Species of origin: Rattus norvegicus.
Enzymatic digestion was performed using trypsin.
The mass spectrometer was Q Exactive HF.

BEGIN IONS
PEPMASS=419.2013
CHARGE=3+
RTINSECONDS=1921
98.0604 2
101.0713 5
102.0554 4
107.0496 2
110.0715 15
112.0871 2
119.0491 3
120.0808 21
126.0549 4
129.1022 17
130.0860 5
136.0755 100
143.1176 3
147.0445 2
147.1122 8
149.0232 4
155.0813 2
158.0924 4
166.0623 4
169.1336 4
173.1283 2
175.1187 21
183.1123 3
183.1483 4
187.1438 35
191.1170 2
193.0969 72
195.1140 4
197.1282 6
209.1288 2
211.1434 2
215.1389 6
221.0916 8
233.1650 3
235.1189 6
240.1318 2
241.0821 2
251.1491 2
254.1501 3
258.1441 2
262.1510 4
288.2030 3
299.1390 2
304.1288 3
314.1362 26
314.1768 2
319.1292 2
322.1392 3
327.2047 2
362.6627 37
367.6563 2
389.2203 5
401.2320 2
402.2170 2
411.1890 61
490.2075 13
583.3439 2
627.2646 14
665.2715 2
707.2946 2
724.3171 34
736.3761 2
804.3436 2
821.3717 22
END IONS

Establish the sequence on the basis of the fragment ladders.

For the precursor at m/z 419.2013 in charge state 3+, the neutral mass is 1254.582 Da.

y series, read from the C-terminus, beginning at water plus a proton (19.018):
y1 175.1187: +156.1009 = R
y2 262.1510: +87.0323 = S
y3 490.2075: +228.0565 = C(+125.05)
y4 627.2646: +137.0571 = H
y5 724.3171: +97.0525 = P
y6 821.3717: +97.0546 = P
Final y -> MH+: 434.22 = a gap, left open

b ions, from the N-terminus, starting at a proton (1.007):
b2 221.0916: +220.0843 = maybe G + Y; order not shown
b3 322.1392: +101.0476 = T

Between the cleavages of b 322.1392 and y 821.3717, by the precursor mass: 113.09 = L/I

Sequence with mass gaps: [220.0843 Da]TLPPHC(nem)SR. Mass does not tell L from I, so L stands for either.

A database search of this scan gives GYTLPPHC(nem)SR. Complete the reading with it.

220.0843: GY, 220.085 by calculation
Whole peptide: calculated 1254.582 Da, measured 1254.582.

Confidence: 99%
Matched peaks: 136.0755 is immonium Y, 193.0969 is a2, 411.1890 is y6++, 362.6627 is y5++, 187.1438 is int TL-CO, 724.3171 is y5, 314.1362 is y4++, 821.3717 is y6, 175.1187 is y1, 110.0715 is immonium H, 627.2646 is y4, 490.2075 is y3, 221.0916 is b2, 197.1282 is int TL-H2O, 215.1389 is int TL, 235.1189 is int PH, 195.1140 is int PP, 183.1483 is int LP-CO, 158.0924 is y1-NH3, 262.1510 is y2, 304.1288 is b3-H2O, 322.1392 is b3, 707.2946 is y5-NH3, 112.0871 is immonium R-NH3, 211.1434 is int LP, 804.3436 is y6-NH3